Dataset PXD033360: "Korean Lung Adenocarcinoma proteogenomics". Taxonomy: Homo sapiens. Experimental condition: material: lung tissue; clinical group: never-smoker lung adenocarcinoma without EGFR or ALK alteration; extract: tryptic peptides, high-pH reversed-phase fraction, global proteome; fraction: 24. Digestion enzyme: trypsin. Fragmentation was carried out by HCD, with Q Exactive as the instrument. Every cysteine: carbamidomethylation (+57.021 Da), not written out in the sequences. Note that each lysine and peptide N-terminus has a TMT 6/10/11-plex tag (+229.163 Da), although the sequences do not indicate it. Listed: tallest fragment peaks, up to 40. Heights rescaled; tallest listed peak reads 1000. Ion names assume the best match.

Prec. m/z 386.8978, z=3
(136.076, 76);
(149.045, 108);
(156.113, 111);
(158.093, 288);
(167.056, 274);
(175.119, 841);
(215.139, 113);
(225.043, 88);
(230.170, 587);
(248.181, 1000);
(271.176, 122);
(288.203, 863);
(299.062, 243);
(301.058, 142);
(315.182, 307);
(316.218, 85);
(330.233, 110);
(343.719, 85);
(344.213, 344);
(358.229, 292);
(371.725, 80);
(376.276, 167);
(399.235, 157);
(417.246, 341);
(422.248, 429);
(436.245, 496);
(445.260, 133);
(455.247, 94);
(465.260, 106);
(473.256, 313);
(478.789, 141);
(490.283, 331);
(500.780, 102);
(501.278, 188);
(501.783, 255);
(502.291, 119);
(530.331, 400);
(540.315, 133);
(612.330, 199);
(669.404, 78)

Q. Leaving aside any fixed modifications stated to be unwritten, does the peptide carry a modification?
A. No, none to report.

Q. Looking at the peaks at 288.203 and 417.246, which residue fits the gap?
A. That is a gap of 129.043, so it matches glutamate (E) (residue mass 129.043).

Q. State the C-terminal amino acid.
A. R, that is, arginine.

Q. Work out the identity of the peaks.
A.
| m/z | ion |
|---|---|
| 158.093 | y1-NH3 |
| 175.119 | y1 |
| 230.170 | intact tag |
| 271.176 | y2-NH3 |
| 288.203 | y2 |
| 315.182 | b3++ |
| 316.218 | a1 |
| 343.719 | y5++ |
| 344.213 | b1 |
| 371.725 | b4++ |
| 399.235 | y3-H2O |
| 417.246 | y3 |
| 436.245 | b5++ |
| 445.260 | a2 |
| 455.247 | b2-H2O |
| 473.256 | b2 |
| 530.331 | y4 |
| 612.330 | b3-NH3 |
| 669.404 | y5-NH3 |

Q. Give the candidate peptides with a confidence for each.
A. NERLELR
Confidence: 0.99
Other possibilities: none found

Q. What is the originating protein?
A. Eukaryotic translation initiation factor 3 subunit B (EIF3B, P55884), residues 773 to 779.